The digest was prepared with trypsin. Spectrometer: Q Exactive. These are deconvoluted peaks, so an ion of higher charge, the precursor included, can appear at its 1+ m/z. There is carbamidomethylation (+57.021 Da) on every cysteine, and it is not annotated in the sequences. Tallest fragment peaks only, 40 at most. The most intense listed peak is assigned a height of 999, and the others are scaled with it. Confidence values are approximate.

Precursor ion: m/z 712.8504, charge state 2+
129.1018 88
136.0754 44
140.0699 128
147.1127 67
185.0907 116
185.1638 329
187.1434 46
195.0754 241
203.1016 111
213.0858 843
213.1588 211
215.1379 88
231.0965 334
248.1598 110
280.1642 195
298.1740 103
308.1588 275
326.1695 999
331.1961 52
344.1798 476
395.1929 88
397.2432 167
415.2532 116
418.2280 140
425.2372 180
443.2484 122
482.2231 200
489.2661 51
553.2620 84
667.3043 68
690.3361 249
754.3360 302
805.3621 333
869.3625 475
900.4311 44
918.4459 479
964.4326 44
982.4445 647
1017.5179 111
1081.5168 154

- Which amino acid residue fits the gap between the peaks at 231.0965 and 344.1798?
  The gap amounts to 113.0833; the matching residue is leucine or isoleucine (L/I) at residue mass 113.0841.

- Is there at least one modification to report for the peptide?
  Yes. Modification list: oxidation on M11.

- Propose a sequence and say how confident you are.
  ETLVLDSNASM(+15.99)TK
Reliability: almost certain
Not ruled out: n/a

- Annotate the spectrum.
  y1-H2O (129.10); y1 (147.11); LV-CO internal (185.16); TL-CO internal (187.14); a2 (203.10); b2-H2O (213.09); LV internal (213.16); TL internal (215.14); b2 (231.10); y2 (248.16); b3-H2O (326.17); y3-CH4SO (331.20); b3 (344.18); y3 (395.19); a4 (415.25); y4-CH4SO (418.23); b4-H2O (425.24); b4 (443.25); y4 (482.22); y5-CH4SO (489.27); y5 (553.26); y6 (667.30); y7-CH4SO (690.34); y7 (754.34); y8-CH4SO (805.36); y8 (869.36); y9-CH4SO (918.45); y9-H2O (964.43); y9 (982.44); y10-CH4SO (1017.52); y10 (1081.52)